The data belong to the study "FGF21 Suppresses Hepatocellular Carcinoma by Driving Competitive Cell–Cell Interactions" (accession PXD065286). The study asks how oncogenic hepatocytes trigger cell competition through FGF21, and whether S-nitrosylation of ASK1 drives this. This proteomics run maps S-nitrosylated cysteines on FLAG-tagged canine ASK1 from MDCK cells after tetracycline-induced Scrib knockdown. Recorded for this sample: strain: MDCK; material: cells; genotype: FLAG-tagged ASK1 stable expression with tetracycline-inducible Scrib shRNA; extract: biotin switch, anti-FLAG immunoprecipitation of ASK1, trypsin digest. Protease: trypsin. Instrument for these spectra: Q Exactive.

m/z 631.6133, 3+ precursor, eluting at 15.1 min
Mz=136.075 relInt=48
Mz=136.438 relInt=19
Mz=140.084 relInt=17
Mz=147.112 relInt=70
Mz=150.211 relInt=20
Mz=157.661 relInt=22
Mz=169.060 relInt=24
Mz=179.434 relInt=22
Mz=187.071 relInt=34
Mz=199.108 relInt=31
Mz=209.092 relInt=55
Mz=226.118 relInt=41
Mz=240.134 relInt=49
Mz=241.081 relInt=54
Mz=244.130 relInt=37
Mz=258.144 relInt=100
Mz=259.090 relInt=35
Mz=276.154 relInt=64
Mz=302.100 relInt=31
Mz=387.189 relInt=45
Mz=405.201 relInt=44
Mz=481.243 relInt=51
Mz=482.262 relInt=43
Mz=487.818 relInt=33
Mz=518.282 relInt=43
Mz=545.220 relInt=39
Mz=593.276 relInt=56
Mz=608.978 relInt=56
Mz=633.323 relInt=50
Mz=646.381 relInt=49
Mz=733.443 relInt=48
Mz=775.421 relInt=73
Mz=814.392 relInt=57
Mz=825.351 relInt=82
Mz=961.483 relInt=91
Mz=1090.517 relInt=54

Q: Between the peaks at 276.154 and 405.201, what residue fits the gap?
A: The residue mass of glutamate (E) is 129.043, which matches the gap of 129.047.

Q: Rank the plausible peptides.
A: DKGDEEEEGEEKLEEK
Confidence: 99%
Not ruled out: -

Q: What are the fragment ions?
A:
147.112 → y1
276.154 → y2
405.201 → y3
518.282 → y4
646.381 → y5
775.421 → y6
961.483 → y8
481.243 → y8^2
1090.517 → y9
825.351 → y14^2
244.130 → b2
545.220 → b5
258.144 → y2-18
387.189 → y3-18
226.118 → b2-18
169.060 → internal EG-18
187.071 → internal EG
241.081 → internal EE-18
259.090 → internal EE
302.100 → internal GDE

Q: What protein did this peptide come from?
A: Calnexin (CANX, P24643), residues 537 to 552.

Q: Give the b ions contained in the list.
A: b2 and b5.